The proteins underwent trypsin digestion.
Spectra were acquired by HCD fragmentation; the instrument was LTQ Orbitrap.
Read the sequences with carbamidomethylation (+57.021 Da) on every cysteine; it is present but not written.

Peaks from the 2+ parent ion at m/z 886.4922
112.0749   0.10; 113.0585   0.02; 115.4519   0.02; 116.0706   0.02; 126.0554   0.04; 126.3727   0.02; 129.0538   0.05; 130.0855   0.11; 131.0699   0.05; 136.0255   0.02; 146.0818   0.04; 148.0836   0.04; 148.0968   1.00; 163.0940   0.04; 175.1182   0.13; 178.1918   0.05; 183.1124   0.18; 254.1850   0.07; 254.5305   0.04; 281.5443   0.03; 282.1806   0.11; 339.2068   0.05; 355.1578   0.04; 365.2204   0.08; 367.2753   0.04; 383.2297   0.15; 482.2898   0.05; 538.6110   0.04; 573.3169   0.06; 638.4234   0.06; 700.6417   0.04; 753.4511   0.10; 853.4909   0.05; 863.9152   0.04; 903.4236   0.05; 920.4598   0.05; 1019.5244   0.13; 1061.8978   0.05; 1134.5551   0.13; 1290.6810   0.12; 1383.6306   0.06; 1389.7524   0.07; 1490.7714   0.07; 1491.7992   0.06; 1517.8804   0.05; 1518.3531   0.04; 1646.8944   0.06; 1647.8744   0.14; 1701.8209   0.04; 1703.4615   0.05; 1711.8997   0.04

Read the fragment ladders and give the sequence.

The precursor at m/z 886.4922 with charge 2+ has a neutral mass of 1770.970 Da.

y ladder, read from the C-terminal end, beginning with water plus a proton (19.018):
y1 175.1182: +156.1004 = R
y? 920.4598: +745.3416 = a gap (residues unknown)
y? 1019.5244: +99.0646 = V
y? 1134.5551: +115.0307 = D
y? 1290.6810: +156.1259 = K(+28.03)
y? 1389.7524: +99.0714 = V
y? 1646.8944: +257.1420 = a gap (could be E + K, or R + T, in either order)
MH+ exceeds the last y ion by 125.08, corresponding to P with the terminal +28.03

From the N-terminus, the b series, with one proton (1.007) as its origin:
b? 183.1124: +182.1051 = a gap (residues unknown)
b? 282.1806: +99.0682 = V
b? 383.2297: +101.0491 = T
b? 482.2898: +99.0601 = V
b? 638.4234: +156.1336 = K(+28.03)
b? 753.4511: +115.0277 = D

Joining the ladders at b 183.1124 and y 1646.8944: 57.02 = G

Reading, N- to C-terminus: [Dimethyl]-PGVTVK[Dimethyl]DV(745.3416 Da)R (unresolved stretches are given as masses).

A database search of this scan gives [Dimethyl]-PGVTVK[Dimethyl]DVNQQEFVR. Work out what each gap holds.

- NQQEFV: calculated 745.340, observed 745.3416
Calculated mass 1770.963 Da; observed 1770.970 Da.

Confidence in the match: fairly confident, 90%
Assigned peaks: 175.1182 [y1], 183.1124 [b2], 254.1850 [a3], 282.1806 [b3], 365.2204 [b4-H2O], 383.2297 [b4], 482.2898 [b5], 638.4234 [b6], 753.4511 [b7], 903.4236 [y7-NH3], 920.4598 [y7], 1019.5244 [y8], 1134.5551 [y9], 1290.6810 [y10], 1389.7524 [y11], 1646.8944 [y14]